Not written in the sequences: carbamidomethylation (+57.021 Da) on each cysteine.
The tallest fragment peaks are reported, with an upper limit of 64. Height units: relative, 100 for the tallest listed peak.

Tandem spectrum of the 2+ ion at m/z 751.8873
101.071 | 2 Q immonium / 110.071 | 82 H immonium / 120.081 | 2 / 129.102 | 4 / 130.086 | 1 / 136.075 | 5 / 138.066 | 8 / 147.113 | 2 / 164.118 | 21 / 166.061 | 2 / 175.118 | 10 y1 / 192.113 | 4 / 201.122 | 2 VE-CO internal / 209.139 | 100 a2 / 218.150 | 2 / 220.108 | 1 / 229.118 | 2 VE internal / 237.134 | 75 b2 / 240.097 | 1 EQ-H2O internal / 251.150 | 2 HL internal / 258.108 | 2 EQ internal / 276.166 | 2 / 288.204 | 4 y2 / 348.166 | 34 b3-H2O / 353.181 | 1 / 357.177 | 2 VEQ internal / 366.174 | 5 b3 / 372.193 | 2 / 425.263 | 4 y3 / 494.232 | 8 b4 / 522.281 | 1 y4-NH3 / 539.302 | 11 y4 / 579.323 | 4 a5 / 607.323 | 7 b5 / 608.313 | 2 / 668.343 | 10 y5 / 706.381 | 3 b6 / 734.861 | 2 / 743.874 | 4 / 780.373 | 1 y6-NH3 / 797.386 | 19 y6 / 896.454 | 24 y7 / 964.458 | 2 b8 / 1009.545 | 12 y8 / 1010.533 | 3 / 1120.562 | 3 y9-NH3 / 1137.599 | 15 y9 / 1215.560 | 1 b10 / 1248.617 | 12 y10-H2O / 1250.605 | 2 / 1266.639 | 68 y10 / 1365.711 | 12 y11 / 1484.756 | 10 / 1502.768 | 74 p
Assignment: HVEQLVEENHLR [confident]
PTMs: none
Elemental formula: C64H103N21O21
Precursor mass error: -2.5 ppm
Neutral mass: 1501.760 Da
Stretches of unproven order: none

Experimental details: Cleavage enzyme: trypsin. The mass spectrometer used for acquisition was Q Exactive. Multiply charged fragments may be listed at their singly charged m/z, since the data were charge-deconvoluted.